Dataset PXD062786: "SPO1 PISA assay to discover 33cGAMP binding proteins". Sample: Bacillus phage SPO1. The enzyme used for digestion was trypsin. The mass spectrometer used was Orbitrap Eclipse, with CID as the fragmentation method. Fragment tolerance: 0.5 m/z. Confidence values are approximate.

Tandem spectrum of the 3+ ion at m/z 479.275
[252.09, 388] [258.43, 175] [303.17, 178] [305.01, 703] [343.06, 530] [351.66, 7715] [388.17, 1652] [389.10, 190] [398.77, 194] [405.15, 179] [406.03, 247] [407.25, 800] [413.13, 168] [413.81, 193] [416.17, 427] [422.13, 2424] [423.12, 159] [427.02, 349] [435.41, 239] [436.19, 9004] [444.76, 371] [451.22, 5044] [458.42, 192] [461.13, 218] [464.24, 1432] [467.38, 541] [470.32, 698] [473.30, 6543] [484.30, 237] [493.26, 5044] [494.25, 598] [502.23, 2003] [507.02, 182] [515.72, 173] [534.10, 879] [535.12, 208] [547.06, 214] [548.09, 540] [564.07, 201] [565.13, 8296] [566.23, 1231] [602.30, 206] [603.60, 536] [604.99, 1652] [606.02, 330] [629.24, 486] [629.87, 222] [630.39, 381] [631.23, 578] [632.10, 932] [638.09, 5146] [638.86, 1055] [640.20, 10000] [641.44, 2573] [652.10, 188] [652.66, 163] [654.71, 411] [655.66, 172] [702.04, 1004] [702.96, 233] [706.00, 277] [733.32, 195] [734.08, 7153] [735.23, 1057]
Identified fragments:
- 451.22: y1
- 565.13: y2
- 702.04: y3
- 351.66: y3(2+)
- 416.17: y4(2+)
- 406.03: b1
- 534.10: b2
- 604.99: b3
- 734.08: b4
- 436.19: b5(2+)
- 493.26: b6(2+)
- 407.25: y4-H2O(2+)
- 473.30: prec-H2O(3+)
- 535.12: b2+i
- 566.23: y2+i
- 606.02: b3+i
- 702.96: y3+i
- 735.23: b4+i
Likeliest peptide: (tmtpro)-TQAEHNK(tmtpro)
How sure: 99%
Close rivals: none found
Modified residues: a TMTpro tag on the N-terminus and a TMTpro tag on K7
Calculated mass: 1434.8076 Da
Share of listed intensity explained: 59%
Measured neutral mass: 1434.803 Da
Residues whose order the peaks leave open: none